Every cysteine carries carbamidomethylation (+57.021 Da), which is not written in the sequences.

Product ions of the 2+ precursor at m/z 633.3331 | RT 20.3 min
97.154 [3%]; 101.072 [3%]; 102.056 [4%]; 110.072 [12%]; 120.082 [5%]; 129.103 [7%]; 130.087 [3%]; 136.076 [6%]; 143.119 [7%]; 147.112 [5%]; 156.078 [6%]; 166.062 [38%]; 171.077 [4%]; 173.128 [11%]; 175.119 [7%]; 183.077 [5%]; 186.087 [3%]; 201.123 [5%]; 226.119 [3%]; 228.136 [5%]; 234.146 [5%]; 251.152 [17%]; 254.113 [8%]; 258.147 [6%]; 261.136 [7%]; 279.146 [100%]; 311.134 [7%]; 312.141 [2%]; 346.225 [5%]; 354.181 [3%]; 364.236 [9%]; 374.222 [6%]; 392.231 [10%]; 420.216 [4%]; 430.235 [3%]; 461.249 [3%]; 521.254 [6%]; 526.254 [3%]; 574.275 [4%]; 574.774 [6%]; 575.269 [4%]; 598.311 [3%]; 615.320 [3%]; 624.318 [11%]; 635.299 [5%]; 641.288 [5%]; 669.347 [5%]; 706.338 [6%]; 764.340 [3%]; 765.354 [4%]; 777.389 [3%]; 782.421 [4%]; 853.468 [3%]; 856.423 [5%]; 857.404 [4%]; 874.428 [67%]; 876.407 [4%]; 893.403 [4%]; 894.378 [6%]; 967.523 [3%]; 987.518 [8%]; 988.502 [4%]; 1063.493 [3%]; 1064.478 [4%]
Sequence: [+27.9949]-HLIPAANTGESK
Confidence in the match: 0.90
Theoretical neutral mass: 1264.6412 Da
Intensity explained: 66%
Bond coverage: 10 of 11
Protein match: 14-3-3 protein epsilon (YWHAE, P62258)
Protein positions: 107-118
Organism: Homo sapiens
Observed mass: 1264.652 Da
Order not fixed by the main ion series: G9-E10
Assignments: 102.056 Imm-E, 110.072 Imm-H, 129.103 y1-H2O, 130.087 y1-NH3, 147.112 y1, 166.062 b1, 186.087 internal AN, 234.146 y2, 251.152 a2, 261.136 b2-H2O, 279.146 b2, 354.181 internal PAAN, 364.236 a3, 374.222 b3-H2O, 392.231 b3, 420.216 y4, 521.254 y5, 624.318 parent-H2O++, 635.299 y6, 706.338 y7, 777.389 y8, 856.423 y9-H2O, 857.404 y9-NH3, 874.428 y9, 987.518 y10

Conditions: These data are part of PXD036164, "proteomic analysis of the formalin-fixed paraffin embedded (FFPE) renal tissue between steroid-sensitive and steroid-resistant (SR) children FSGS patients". Sampled organism(s): Homo sapiens. Sample details: material: kidney biopsy, formalin-fixed paraffin-embedded; clinical group: focal segmental glomerulosclerosis (children). For digestion, trypsin was used. Recorded with HCD fragmentation (instrument: Q Exactive HF).